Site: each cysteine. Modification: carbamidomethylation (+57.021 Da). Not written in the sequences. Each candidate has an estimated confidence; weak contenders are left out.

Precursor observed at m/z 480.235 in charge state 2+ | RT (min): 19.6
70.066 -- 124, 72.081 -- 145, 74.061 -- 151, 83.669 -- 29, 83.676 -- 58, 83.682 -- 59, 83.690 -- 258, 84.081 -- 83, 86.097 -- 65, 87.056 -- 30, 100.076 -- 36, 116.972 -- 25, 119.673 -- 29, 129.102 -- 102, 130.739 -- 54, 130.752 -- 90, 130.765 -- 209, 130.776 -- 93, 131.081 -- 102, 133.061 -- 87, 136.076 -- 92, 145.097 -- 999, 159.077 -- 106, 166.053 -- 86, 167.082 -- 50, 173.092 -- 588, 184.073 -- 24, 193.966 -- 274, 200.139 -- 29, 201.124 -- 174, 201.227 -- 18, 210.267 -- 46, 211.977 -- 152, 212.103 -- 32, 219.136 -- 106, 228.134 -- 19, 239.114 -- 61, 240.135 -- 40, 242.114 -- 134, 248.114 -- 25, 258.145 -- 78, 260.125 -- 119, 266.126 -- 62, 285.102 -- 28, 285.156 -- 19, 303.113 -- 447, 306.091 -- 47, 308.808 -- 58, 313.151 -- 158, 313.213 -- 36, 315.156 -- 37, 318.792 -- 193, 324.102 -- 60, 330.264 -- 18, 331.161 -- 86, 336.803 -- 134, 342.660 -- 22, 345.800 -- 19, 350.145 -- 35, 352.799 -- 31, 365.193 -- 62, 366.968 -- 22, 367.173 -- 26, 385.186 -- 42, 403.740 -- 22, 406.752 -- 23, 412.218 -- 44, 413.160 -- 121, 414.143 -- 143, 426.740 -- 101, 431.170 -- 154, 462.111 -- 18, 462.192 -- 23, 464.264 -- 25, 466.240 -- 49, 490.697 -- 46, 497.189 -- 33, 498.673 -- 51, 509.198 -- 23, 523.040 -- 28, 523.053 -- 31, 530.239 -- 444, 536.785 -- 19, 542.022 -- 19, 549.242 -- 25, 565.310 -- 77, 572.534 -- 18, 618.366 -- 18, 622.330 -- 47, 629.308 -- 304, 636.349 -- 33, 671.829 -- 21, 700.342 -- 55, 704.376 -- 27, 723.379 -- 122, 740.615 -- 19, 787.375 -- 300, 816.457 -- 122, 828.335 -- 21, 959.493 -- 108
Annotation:
- 72.081: imm(V)
- 74.061: a1
- 131.081: internal AS-CO
- 145.097: a2
- 159.077: internal AS
- 166.053: y1
- 173.092: b2
- 200.139: internal VQ-CO
- 228.134: internal VQ
- 239.114: y2-CH4SO
- 240.135: internal SAV-H2O
- 242.114: b3-H2O
- 258.145: internal SAV
- 260.125: b3
- 266.126: internal QH
- 285.102: y2-H2O
- 303.113: y2
- 313.151: b4-H2O
- 315.156: y5 2+
- 331.161: b4
- 365.193: internal VQH
- 367.173: y3-CH4SO
- 385.186: y7-H2O 2+
- 412.218: b5-H2O
- 413.160: y3-H2O
- 414.143: y3-NH3
- 431.170: y3
- 464.264: internal VVQH
- 466.240: y4-CH4SO
- 530.239: y4
- 565.310: y5-CH4SO
- 629.308: y5
- 636.349: y6-CH4SO
- 700.342: y6
- 723.379: y7-CH4SO
- 787.375: y7
Leading candidate: TASAVVQHM(+15.99)
ID confidence: 99%
Also possible: none
Mods: oxidation on M9; Chemical formula: C39H66N12O14S; Monoisotopic mass: 958.4542 Da; Intensity explained: 58%; Bond coverage: 7 of 8; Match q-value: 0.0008; Protein match: Splicing factor 3B subunit 1 (SF3B1, O75533); Protein's organism: Homo sapiens; Precursor neutral mass: 958.455 Da; Residues the ladder does not order: T1-A2

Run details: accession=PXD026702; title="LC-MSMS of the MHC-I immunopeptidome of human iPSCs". organism=Homo sapiens. Experimental condition: strain: Fibro-iPSC; material: cells; treatment: interferon gamma; dose: 40 ng/mL; time: 72 hours; extract: MHC class I immunoprecipitation (W6/32). The peptides went into the measurement without being digested by a protease. Instrument used: Q Exactive HF.